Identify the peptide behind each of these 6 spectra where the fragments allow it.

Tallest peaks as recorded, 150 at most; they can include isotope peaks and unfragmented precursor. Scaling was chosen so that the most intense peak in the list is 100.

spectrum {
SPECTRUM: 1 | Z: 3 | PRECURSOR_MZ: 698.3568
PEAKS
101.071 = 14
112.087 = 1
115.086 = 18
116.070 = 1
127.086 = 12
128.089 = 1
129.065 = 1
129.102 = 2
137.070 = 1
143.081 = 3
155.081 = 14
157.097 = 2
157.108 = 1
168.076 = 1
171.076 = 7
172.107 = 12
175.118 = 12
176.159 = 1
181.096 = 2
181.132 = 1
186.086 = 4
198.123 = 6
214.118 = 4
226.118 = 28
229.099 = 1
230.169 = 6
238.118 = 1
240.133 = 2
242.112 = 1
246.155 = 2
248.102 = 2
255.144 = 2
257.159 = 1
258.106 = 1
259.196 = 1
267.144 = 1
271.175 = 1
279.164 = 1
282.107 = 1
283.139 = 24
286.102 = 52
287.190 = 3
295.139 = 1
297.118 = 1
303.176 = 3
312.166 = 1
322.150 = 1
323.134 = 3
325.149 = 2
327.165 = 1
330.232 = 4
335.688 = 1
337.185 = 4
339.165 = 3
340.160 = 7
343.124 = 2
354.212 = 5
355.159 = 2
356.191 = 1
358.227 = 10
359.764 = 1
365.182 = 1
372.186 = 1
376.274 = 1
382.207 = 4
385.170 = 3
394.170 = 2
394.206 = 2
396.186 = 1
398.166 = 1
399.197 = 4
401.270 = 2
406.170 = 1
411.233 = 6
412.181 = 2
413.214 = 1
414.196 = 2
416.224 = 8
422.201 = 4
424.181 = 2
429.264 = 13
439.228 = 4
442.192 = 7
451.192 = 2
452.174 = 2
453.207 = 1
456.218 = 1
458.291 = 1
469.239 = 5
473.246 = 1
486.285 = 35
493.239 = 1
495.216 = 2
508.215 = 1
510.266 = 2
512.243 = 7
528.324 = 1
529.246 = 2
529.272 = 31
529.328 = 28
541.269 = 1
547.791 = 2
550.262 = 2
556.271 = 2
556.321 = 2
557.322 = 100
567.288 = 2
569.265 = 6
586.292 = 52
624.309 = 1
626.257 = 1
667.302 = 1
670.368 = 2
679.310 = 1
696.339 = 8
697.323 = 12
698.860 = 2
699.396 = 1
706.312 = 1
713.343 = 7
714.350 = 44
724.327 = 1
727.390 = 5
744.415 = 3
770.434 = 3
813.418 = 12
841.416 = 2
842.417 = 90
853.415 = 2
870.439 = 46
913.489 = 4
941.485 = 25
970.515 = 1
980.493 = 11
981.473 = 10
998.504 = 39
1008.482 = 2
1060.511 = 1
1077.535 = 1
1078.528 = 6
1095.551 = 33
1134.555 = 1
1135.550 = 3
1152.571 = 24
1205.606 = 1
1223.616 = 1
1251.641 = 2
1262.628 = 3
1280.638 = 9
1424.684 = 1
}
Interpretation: (+229.16)-GAAGAP(+15.99)GDVGPQGVQGP(+15.99)P(+15.99)GAR
Reliability: probable
Other contenders: n/a
Explained intensity: 84%
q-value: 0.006
Peaks accounted for:
- 175.118: y1
- 246.155: y2
- 303.176: y3
- 416.224: y4
- 529.272: y5
- 586.292: y6
- 714.350: y7
- 813.418: y8
- 870.439: y9
- 1152.571: y12
- 1251.641: y13
- 287.190: b1
- 358.227: b2
- 429.264: b3
- 486.285: b4
- 557.322: b5
- 670.368: b6
- 727.390: b7
- 842.417: b8
- 941.485: b9
- 998.504: b10
- 1095.551: b11
- 1223.616: b12
- 1280.638: b13
- 157.108: y1-H2O
- 399.197: y4-NH3
- 512.243: y5-NH3
- 569.265: y6-NH3
- 853.415: y9-NH3
- 981.473: y10-NH3
- 1078.528: y11-NH3
- 1135.550: y12-NH3
- 980.493: b10-H2O
- 1205.606: b12-H2O
- 1262.628: b13-H2O
- 259.196: a1
- 330.232: a2
- 401.270: a3
- 458.291: a4
- 529.328: a5
- 699.396: a7
- 913.489: a9
- 970.515: a10
- 115.086: internal AA-CO
- 127.086: internal GP-CO
- 129.065: internal AG
- 129.102: internal VG-CO
- 143.081: internal AA
- 155.081: internal GP
- 157.097: internal VG
- 171.076: internal P(+15.99)G
- 186.086: internal QG
- 198.123: internal PQ-CO
- 226.118: internal PQ
- 242.112: internal GAP(+15.99)
- 283.139: internal GPQ
- 286.102: internal P(+15.99)GD
- 340.160: internal GPQG
- 355.159: internal P(+15.99)P(+15.99)GA
- 382.207: internal VGPQ
- 385.170: internal P(+15.99)GDV
- 412.181: internal QGP(+15.99)P(+15.99)
- 413.214: internal QGVQ
- 442.192: internal P(+15.99)GDVG
- 510.266: internal PQGVQ
- 567.288: internal PQGVQG
- 101.071: Imm-Q
- 112.087: Imm-R-NH3
- 230.169: intact tag
- 128.089: internal GP-CO M+1

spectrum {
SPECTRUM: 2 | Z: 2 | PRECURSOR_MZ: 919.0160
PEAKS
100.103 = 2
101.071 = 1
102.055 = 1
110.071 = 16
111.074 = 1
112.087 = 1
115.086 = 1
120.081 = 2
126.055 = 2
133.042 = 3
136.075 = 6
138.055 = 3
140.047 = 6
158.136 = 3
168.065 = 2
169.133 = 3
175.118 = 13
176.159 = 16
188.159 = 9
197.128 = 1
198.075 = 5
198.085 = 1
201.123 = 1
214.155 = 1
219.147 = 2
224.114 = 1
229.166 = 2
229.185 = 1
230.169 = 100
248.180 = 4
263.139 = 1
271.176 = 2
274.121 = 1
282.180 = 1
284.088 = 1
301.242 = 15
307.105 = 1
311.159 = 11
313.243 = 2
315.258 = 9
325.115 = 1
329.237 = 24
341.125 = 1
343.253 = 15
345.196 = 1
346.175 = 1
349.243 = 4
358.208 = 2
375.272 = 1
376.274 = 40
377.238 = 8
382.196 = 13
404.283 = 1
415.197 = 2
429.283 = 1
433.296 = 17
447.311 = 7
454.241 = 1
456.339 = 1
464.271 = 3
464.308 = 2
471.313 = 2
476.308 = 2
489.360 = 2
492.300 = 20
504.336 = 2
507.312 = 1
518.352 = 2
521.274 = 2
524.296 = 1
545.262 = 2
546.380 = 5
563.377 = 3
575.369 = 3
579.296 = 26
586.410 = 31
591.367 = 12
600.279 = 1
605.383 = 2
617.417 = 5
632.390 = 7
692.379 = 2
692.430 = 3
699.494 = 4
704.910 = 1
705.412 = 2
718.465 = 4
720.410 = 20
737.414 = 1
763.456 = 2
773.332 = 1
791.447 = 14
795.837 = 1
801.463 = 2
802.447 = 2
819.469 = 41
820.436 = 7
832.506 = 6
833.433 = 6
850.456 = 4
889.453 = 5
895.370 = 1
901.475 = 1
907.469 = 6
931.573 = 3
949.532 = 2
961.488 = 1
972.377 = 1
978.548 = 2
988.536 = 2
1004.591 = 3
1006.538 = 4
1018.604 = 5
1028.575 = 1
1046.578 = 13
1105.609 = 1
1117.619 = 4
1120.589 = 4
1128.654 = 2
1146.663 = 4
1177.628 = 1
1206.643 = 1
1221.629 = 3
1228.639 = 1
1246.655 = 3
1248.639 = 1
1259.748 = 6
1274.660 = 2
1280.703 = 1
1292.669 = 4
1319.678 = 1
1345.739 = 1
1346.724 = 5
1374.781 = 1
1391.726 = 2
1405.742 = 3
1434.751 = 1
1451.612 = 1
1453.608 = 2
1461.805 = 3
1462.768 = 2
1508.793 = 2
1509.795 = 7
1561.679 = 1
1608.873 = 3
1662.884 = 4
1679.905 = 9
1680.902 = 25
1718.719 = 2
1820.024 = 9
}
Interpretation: (+229.16)-VYVEAPVW(+31.99)GGAAK(+229.16)
Reliability: probable
Other contenders: n/a
Explained intensity: 38%
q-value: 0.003
Peaks accounted for:
- 376.274: y1
- 447.311: y2
- 518.352: y3
- 575.369: y4
- 632.390: y5
- 850.456: y6
- 949.532: y7
- 1046.578: y8
- 1117.619: y9
- 1246.655: y10
- 1508.793: y12
- 329.237: b1
- 492.300: b2
- 591.367: b3
- 720.410: b4
- 791.447: b5
- 1319.678: b10
- 833.433: y6-NH3
- 1228.639: y10-H2O
- 301.242: a1
- 464.308: a2
- 563.377: a3
- 763.456: a5
- 415.197: internal PVW(+31.99)
- 600.279: internal PVW(+31.99)GGA
- 102.055: Imm-E
- 136.075: Imm-Y
- 230.169: intact tag

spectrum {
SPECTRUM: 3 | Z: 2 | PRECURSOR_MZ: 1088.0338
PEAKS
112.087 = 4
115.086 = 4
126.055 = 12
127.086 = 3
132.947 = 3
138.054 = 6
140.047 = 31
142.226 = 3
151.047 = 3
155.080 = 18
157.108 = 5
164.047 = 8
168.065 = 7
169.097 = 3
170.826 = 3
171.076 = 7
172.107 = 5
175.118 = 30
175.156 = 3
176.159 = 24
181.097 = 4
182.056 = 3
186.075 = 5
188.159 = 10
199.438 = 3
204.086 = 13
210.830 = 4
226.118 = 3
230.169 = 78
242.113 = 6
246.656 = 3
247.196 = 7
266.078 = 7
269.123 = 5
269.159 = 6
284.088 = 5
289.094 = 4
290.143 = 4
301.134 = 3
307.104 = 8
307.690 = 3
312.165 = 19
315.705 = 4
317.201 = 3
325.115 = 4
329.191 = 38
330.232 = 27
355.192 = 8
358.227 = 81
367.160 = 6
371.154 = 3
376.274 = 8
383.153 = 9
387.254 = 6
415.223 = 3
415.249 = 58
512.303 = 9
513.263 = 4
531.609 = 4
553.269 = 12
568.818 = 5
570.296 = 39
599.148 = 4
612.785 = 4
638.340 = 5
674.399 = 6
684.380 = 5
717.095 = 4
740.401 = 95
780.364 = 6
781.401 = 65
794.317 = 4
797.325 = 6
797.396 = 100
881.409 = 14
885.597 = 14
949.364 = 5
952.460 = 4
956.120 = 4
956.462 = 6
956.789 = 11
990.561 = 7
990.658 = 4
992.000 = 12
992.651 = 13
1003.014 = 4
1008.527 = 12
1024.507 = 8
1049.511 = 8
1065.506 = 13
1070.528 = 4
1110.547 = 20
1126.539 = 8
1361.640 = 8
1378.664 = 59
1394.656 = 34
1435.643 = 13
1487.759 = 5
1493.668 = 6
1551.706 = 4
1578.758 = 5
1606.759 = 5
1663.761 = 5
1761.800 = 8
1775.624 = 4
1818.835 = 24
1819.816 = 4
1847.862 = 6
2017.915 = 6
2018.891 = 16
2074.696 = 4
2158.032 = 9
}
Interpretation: (+229.16)-QGPP(+15.99)GDPGNPGTDGLP(+15.99)GAPGR
Reliability: favoured
Other contenders: n/a
Peaks accounted for:
- 175.118: y1
- 329.191: y3
- 570.296: y6
- 740.401: y8
- 1110.547: y12
- 1378.664: y15
- 1663.761: y18
- 358.227: b1
- 415.249: b2
- 512.303: b3
- 797.396: b6
- 1065.506: b9
- 1435.643: b13
- 157.108: y1-H2O
- 312.165: y3-NH3
- 553.269: y6-NH3
- 1361.640: y15-NH3
- 780.364: b6-NH3
- 330.232: a1
- 387.254: a2
- 127.086: internal GP-CO
- 155.080: internal GP
- 169.097: internal AP
- 171.076: internal P(+15.99)G
- 226.118: internal GAP
- 242.113: internal P(+15.99)GA
- 269.123: internal PGN
- 371.154: internal PGTD
- 383.153: internal PP(+15.99)GD
- 112.087: Imm-R-NH3
- 230.169: intact tag

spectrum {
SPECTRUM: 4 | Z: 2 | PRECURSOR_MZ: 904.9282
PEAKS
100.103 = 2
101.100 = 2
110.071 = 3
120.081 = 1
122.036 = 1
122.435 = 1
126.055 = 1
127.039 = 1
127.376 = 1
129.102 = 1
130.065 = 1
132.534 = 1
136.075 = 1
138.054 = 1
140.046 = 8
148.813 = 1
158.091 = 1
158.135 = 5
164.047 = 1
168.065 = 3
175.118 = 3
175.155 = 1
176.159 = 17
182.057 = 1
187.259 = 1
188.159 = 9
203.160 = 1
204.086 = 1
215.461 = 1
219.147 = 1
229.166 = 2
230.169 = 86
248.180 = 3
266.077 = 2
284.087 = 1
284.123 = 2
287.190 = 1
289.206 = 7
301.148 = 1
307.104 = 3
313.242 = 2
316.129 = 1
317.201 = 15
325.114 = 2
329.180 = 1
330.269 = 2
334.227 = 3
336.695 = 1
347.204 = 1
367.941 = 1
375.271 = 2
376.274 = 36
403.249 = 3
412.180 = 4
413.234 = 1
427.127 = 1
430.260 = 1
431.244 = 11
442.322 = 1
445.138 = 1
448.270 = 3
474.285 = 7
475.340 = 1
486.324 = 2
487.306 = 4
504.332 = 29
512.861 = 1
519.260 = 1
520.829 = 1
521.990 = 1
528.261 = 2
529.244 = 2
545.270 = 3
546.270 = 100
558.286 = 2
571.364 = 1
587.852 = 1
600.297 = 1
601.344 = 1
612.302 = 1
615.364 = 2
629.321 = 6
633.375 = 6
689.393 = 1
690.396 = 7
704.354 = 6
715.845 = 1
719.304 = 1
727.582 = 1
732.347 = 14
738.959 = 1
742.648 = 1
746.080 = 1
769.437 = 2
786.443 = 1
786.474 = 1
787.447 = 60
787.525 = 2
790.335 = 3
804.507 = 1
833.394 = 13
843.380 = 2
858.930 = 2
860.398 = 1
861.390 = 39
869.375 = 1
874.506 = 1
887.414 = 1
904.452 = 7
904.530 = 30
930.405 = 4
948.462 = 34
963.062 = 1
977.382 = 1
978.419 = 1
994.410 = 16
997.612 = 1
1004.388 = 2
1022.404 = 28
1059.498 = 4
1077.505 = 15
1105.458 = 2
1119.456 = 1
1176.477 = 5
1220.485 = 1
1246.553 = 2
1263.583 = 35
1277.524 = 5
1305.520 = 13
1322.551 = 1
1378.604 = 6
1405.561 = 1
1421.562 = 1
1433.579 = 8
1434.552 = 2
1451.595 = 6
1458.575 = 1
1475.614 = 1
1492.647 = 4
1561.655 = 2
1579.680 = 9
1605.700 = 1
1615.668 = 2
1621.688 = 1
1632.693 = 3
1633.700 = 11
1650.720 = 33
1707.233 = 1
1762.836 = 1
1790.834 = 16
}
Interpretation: no peptide assigned

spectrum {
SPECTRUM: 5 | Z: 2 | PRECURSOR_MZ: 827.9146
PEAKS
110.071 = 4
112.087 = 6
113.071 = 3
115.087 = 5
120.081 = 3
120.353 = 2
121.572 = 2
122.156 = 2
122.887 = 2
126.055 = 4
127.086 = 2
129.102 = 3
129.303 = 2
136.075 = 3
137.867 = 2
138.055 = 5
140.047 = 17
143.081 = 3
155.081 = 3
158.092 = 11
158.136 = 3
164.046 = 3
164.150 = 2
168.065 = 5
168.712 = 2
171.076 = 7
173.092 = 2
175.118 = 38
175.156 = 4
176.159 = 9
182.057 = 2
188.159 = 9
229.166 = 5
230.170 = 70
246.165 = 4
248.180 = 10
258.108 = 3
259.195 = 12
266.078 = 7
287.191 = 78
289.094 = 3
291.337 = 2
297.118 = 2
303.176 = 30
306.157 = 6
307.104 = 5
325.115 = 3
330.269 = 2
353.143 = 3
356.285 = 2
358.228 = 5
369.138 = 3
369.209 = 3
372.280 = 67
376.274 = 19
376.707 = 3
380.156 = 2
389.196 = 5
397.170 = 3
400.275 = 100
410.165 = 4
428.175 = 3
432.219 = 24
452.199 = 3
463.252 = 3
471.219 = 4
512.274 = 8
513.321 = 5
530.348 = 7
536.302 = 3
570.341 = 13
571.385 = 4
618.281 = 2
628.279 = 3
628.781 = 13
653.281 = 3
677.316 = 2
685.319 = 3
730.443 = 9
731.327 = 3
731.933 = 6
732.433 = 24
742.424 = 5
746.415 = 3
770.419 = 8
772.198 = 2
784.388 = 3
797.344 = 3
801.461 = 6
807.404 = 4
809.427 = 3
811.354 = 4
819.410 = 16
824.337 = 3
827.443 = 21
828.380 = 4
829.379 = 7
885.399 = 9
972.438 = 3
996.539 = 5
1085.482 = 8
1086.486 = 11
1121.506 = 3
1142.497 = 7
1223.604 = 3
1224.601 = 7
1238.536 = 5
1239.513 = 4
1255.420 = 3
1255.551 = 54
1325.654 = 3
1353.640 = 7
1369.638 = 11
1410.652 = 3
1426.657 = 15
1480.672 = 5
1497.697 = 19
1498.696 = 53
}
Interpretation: (+229.16)-GLP(+15.99)GP(+15.99)SGPP(+15.99)GEEGAR
Reliability: favoured
Other contenders: n/a
Peaks accounted for:
- 175.118: y1
- 303.176: y3
- 432.219: y4
- 618.281: y6
- 731.327: y7
- 885.399: y9
- 972.438: y10
- 1085.482: y11
- 1142.497: y12
- 1255.551: y13
- 628.279: y13^2
- 287.191: b1
- 400.275: b2
- 513.321: b3
- 570.341: b4
- 770.419: b6
- 1223.604: b11
- 158.092: y1-NH3
- 811.354: y8-NH3
- 809.427: b7-H2O
- 259.195: a1
- 372.280: a2
- 742.424: a6
- 127.086: internal GP-CO
- 143.081: internal P(+15.99)G-CO
- 155.081: internal GP
- 171.076: internal P(+15.99)G
- 258.108: internal GP(+15.99)S
- 397.170: internal PP(+15.99)GE
- 428.175: internal P(+15.99)GP(+15.99)SG
- 112.087: Imm-R-NH3
- 230.170: intact tag

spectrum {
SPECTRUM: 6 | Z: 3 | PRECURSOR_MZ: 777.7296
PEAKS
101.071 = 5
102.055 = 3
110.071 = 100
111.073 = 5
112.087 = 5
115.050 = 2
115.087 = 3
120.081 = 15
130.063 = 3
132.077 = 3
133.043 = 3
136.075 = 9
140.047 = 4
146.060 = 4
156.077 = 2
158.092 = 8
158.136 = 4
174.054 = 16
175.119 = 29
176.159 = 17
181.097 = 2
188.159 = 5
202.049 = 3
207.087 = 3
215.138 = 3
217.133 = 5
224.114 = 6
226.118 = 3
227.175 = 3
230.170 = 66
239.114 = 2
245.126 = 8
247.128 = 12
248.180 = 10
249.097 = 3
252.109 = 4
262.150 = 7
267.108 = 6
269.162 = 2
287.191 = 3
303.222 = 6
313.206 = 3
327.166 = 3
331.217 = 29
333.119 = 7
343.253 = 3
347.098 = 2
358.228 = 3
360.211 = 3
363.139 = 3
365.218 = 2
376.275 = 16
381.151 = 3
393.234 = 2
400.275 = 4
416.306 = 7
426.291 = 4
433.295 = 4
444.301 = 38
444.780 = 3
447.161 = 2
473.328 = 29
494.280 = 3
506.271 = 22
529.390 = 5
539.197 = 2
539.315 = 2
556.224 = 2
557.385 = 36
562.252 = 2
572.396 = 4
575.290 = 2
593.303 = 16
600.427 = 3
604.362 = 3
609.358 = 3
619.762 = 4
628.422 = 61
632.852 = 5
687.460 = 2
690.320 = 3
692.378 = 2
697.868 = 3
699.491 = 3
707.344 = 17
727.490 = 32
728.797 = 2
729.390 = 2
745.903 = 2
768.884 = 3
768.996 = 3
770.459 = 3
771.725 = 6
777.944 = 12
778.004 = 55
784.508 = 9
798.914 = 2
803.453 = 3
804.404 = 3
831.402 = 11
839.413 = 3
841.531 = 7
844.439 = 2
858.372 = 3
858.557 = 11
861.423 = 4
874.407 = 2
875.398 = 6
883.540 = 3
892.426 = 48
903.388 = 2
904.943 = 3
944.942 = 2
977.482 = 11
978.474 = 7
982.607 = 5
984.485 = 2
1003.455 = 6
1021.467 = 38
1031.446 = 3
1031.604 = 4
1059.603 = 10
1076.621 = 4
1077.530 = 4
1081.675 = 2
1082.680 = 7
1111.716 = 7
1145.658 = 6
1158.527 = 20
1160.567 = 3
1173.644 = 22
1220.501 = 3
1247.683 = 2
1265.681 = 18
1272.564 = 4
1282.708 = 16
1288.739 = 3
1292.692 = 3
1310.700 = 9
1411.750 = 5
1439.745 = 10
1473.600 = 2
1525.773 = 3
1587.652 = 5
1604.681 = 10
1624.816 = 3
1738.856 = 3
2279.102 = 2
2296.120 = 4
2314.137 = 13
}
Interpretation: (+229.16)-TLLAVGGW(+31.99)NHENANSPFSR
Reliability: probable
Other contenders: n/a
Explained intensity: 64%
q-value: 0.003
Peaks accounted for:
- 175.119: y1
- 262.150: y2
- 506.271: y4
- 593.303: y5
- 707.344: y6
- 892.426: y8
- 1021.467: y9
- 1158.527: y10
- 1272.564: y11
- 1604.681: y14
- 331.217: b1
- 444.301: b2
- 557.385: b3
- 628.422: b4
- 727.490: b5
- 784.508: b6
- 841.531: b7
- 1059.603: b8
- 1173.644: b9
- 1310.700: b10
- 1439.745: b11
- 1624.816: b13
- 1738.856: b14
- 158.092: y1-NH3
- 245.126: y2-NH3
- 575.290: y5-H2O
- 690.320: y6-NH3
- 874.407: y8-H2O
- 875.398: y8-NH3
- 1003.455: y9-H2O
- 1473.600: y12-NH3
- 1587.652: y14-NH3
- 426.291: b2-H2O
- 1292.692: b10-H2O
- 768.884: b12-NH3^2
- 804.404: b13-NH3^2
- 861.423: b14-NH3^2
- 904.943: b15-NH3^2
- 303.222: a1
- 416.306: a2
- 529.390: a3
- 600.427: a4
- 699.491: a5
- 1031.604: a8
- 1282.708: a10
- 1411.750: a11
- 771.725: p-H2O^3
- 115.050: internal GG
- 224.114: internal NH-CO
- 227.175: internal LL
- 239.114: internal HE-CO
- 249.097: internal HE-H2O
- 252.109: internal NH
- 267.108: internal HE
- 333.119: internal W(+31.99)N
- 363.139: internal NHE-H2O
- 381.151: internal NHE
- 447.161: internal GGW(+31.99)N
- 102.055: Imm-E
- 110.071: Imm-H
- 112.087: Imm-R-NH3
- 120.081: Imm-F
- 230.170: intact tag
- 111.073: Imm-H M+1

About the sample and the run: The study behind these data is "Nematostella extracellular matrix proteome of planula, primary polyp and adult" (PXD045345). Sample organism: Nematostella vectensis. enzyme=trypsin. The peptides were measured on Q Exactive.